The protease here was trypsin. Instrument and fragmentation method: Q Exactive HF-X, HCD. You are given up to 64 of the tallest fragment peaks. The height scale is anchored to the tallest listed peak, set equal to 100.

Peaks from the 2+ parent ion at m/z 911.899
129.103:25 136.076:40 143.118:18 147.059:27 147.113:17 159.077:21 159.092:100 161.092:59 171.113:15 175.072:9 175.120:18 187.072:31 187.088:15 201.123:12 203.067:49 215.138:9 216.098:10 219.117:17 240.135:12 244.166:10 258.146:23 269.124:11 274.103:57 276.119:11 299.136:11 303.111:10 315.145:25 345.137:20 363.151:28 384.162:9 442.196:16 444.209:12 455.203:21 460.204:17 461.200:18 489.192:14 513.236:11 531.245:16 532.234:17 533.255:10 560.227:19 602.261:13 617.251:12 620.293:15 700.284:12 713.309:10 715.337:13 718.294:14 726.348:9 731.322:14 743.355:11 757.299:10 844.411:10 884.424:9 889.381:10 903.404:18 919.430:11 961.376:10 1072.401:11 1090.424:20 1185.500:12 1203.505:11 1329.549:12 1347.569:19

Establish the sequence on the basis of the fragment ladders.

At charge 2+, a precursor m/z of 911.899 gives a neutral mass of 1821.783 Da.

The y ions, taken from the C-terminus, build up from water plus a proton (19.018):
y2 161.092: +142.074 = tentatively A + A
y3 276.119: +115.027 = D
y4 363.151: +87.032 = S
y6 533.255: +170.104 = a gap that fits A + V, or G + L/I (order open)
y7 620.293: +87.038 = S
How far from the last y ion to MH+? 1202.50 = a stretch that the mass alone does not identify

b ladder, read from the N-terminal end, beginning with a proton (1.007):
b? 315.145: +314.138 = a gap that fits Q + W (order open)
b? 489.192: +174.047 = tentatively S + S
b? 560.227: +71.035 = A
b? 617.251: +57.024 = G
b? 718.294: +101.043 = T
b? 961.376: +243.082 = a gap that fits D + Q, or E + N, or G + W (order open)
b? 1090.424: +129.048 = E
b? 1203.505: +113.081 = L/I
b? 1347.569: +144.064 = a gap that fits G + S (order open)

From b 1347.569, y 533.255 and the neutral mass: 57.03 = G
From b 1347.569, y 363.151 and the neutral mass: 113.08 = L/I

Result: <gap 314.138><gap 174.047>AGT<gap 243.082>ELSGLSD<gap 142.074>, incomplete where a mass is shown. Mass does not tell L from I, so L stands for either.

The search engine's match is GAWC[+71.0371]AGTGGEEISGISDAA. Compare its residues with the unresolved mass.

314.138: GAW, 314.138 by calculation
174.047: C[+71.0371], 174.046 by calculation
243.082: GGE, 243.086 by calculation
142.074: AA, 142.074 by calculation
Total: 1821.784 Da calculated, 1821.783 Da from the precursor.

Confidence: 0.90
Assigned peaks:
  159.092 Imm-W
  161.092 y2
  216.098 int(GTG)
  240.135 int(ISG-H2O)
  258.146 int(ISG)
  274.103 int(SDA)
  276.119 y3
  303.111 int(C[+71.0371]AG)
  315.145 b3
  345.137 y4-H2O
  363.151 y4
  461.200 a4
  489.192 b4
  532.234 a5
  533.255 y6
  560.227 b5
  617.251 b6
  620.293 y7
  700.284 b7-H2O
  718.294 b7
  757.299 b8-H2O
  844.411 y9-H2O
  961.376 b10
  1072.401 b11-H2O
  1090.424 b11
  1185.500 b12-H2O
  1203.505 b12
  1329.549 b14-H2O
  1347.569 b14